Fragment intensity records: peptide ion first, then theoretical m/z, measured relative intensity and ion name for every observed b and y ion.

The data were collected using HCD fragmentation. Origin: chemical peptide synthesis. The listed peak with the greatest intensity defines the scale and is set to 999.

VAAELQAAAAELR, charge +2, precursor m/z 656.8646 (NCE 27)
171.1128 340 b2
175.1190 50 y1
242.1499 310 b3
288.2030 130 y2
371.1925 360 b4
415.2299 30 y8++
417.2456 100 y3
471.7720 90 y9++
484.2766 180 b5
488.2827 210 y4
536.2933 20 y10++
559.3198 360 y5
571.8118 60 y11++
607.3304 30 y12++
612.3351 130 b6
630.3569 649 y6
683.3723 100 b7
701.3940 919 y7
754.4094 50 b8
825.4465 30 b9
829.4526 999 y8
942.5367 529 y9
1071.5793 210 y10
1142.6165 210 y11
1213.6536 40 y12

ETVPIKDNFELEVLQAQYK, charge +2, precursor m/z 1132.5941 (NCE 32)
147.1128 120 y1
231.0975 260 b2
310.1761 509 y2
330.1660 100 b3
427.2187 70 b4
438.2347 250 y3
509.2718 649 y4
540.3028 50 b5
637.3304 350 y5
643.8350 70 b11++
708.3563 140 b12++
750.4145 480 y6
757.8905 70 b13++
783.4247 50 b7
849.4828 220 y7
862.9464 440 y14++
968.0148 999 y16++
978.5255 270 y8
1017.5490 70 y17++
1044.5360 40 b9
1059.5413 50 b18++
1091.6095 210 y9
1173.5786 70 b10
1220.6521 230 y10
1286.6627 50 b11
1367.7206 120 y11
1415.7053 120 b12
1481.7634 170 y12
1514.7737 80 b13
1596.7904 360 y13
1724.8854 150 y14
1837.9695 60 y15
1935.0222 110 y16

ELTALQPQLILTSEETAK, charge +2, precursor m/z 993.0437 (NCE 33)
147.1128 10 y1
243.1339 100 b2
319.1976 30 y3
344.1816 100 b3
415.2187 240 b4
448.2402 30 y4
528.3028 110 b5
577.2828 20 y5
656.3614 60 b6
664.3148 110 y6
665.3666 60 y12++
765.3625 150 y7
878.4465 250 y8
991.5306 160 y9
1104.6146 80 y10
1232.6732 30 y11
1329.7261 999 y12
1457.7845 70 y13
1570.8687 20 y14

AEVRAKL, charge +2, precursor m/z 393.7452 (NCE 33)
132.1019 340 y1
201.0870 380 b2
228.6319 20 b4++
260.1969 80 y2
293.7054 90 y5++
328.1979 20 b6++
331.2340 40 y3
358.2267 90 y6++
456.2565 170 b4
487.3351 210 y4
527.2936 110 b5
586.4035 999 y5
655.3886 370 b6
715.4461 500 y6

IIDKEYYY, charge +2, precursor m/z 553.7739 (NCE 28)
182.0812 639 y1
227.1754 260 b2
342.2024 40 b3
345.1445 150 y2
381.7053 30 b6++
470.2973 40 b4
599.3399 90 b5
762.4033 350 b6
765.3454 80 y5
880.3723 999 y6
925.4666 330 b7
993.4564 350 y7

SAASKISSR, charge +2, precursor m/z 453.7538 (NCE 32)
159.0764 819 b2
175.1190 230 y1
230.1135 250 b3
262.1510 70 y2
295.6847 120 y5++
317.1456 70 b4
339.2007 290 y6++
349.1830 480 y3
374.7192 559 y7++
410.2378 280 y8++
445.2405 130 b5
462.2671 999 y4
558.3246 50 b6
590.3621 490 y5
677.3940 849 y6
748.4312 769 y7
819.4683 30 y8

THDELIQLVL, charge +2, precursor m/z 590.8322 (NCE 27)
132.1019 40 y1
231.1703 170 y2
344.2544 10 y3
355.1794 140 b6++
419.2087 480 b7++
472.3130 10 y4
475.7507 250 b8++
483.1834 30 b4
525.2849 20 b9++
596.2675 230 b5
709.3515 290 b6
837.4101 999 b7
950.4942 809 b8
1049.5626 60 b9

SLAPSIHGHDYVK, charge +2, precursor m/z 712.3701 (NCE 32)
147.1128 220 y1
201.1234 699 b2
246.1812 110 y2
272.1605 160 b3
369.2133 20 b4
409.2445 120 y3
428.2090 80 y7++
484.7511 50 y8++
508.2514 40 b10++
524.2715 70 y4
528.2671 110 y9++
576.7935 999 y10++
589.7831 50 b11++
612.3120 360 y11++
639.3173 20 b12++
661.3304 70 y5
706.3882 30 b7
718.3519 290 y6
763.4097 10 b8
855.4108 360 y7
900.4686 20 b9
968.4948 80 y8
1015.4955 60 b10
1055.5269 140 y9
1152.5796 500 y10
1178.5588 60 b11
1223.6167 120 y11
1277.6273 50 b12